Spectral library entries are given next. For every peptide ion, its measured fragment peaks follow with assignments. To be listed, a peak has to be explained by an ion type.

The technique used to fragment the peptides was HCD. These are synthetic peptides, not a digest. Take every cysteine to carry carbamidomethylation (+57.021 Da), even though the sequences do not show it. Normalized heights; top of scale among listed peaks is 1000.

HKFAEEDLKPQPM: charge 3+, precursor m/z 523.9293
{110.071, 165} <imm(H)>;
{226.119, 216} <internal PQ>;
{247.111, 1000} <y2>;
{248.150, 50} <b2-H2O>;
{266.161, 132} <b2>;
{371.680, 67} <b6(2+)>;
{413.229, 43} <b3>;
{429.193, 186} <b7(2+)>;
{455.195, 97} <y4-NH3>;
{472.223, 106} <y4>;
{485.735, 58} <b8(2+)>;
{518.255, 62} <precursor-NH3(3+)>;
{518.590, 68} <precursor-NH3(3+)+i>;
{595.298, 46} <b5-H2O>;
{598.311, 83} <b10(2+)>;
{600.319, 99} <y5>;
{613.310, 74} <b5>;
{653.827, 167} <b11-NH3(2+)>;
{662.338, 220} <b11(2+)>;
{713.400, 56} <y6>;
{742.351, 48} <b6>;
{828.428, 72} <y7>;
{857.380, 109} <b7>;
{970.466, 138} <b8>;
{1098.554, 45} <b9>
Match confidence: confident, 99%

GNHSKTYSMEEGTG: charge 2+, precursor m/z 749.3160
{159.075, 99} <y2-H2O>;
{177.086, 171} <y2>;
{216.098, 93} <y3-H2O>;
{291.119, 96} <b3-H2O>;
{309.128, 96} <b3>;
{345.138, 128} <y4-H2O>;
{363.148, 133} <y4>;
{396.161, 134} <b4>;
{568.245, 171} <b10(2+)>;
{624.256, 110} <b11-NH3(2+)>;
{632.768, 532} <b11(2+)>;
{652.273, 88} <b12-H2O(2+)>;
{652.762, 99} <b12-NH3(2+)>;
{661.279, 497} <b12(2+)>;
{663.785, 200} <y12(2+)>;
{702.796, 242} <b13-H2O(2+)>;
{703.294, 267} <b13-NH3(2+)>;
{711.802, 432} <b13(2+)>;
{740.315, 1000} <precursor-H2O(2+)>;
{788.364, 173} <b7>;
{1006.436, 159} <b9>;
{1135.493, 203} <b10>;
{1189.496, 137} <y11>;
{1264.541, 116} <b11>;
{1321.557, 95} <b12>
Match confidence: confident, 99%